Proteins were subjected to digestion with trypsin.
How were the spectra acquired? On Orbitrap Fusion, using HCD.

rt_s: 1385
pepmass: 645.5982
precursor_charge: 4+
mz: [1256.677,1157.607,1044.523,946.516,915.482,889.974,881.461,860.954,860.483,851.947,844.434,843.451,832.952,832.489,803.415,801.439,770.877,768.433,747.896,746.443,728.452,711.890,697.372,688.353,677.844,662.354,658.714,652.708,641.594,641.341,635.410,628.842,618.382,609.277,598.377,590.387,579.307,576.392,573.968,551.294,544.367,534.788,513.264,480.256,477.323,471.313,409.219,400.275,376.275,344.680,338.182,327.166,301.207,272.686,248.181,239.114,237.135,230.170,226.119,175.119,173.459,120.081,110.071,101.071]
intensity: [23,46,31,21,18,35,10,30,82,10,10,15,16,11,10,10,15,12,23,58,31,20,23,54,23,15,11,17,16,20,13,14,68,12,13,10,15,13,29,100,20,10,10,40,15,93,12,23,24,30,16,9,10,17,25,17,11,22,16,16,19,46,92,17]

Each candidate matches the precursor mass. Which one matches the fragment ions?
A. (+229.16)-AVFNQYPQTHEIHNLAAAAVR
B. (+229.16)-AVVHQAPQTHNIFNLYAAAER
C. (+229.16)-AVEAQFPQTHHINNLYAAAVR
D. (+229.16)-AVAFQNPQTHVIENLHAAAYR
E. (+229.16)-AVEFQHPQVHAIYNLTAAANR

D
b and y ions that find a matching peak: 3 for A, 4 for B, 4 for C, 29 for D and 3 for E.

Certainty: 99%
Assignments:
mz,ion
551.294,y5
471.313,b3
110.071,imm H
860.483,b6
618.382,b4
746.443,b5
688.353,y6
120.081,imm F
1157.607,y10
480.256,y4
889.974,b14++
1044.523,y9
344.680,y6++
573.968,y15+++
400.275,b2
747.896,y13++
1256.677,y11
697.372,y12++
230.170,cleaved tag
946.516,b15++
711.890,b11++
641.341,precursor-NH3++++
915.482,y8
239.114,int. TH
101.071,imm Q
338.182,y2
832.952,b13++
641.594,precursor-NH3++++ 13C
175.119,y1
226.119,int. PQ
579.307,y10++
843.451,b6-NH3
662.354,b10++
628.842,y11++
409.219,y3
768.433,b12++
832.489,a6
237.135,int. HV
801.439,y7
590.387,a4
301.207,b1
803.415,y14-NH3++
881.461,b14-NH3++
327.166,int. PQT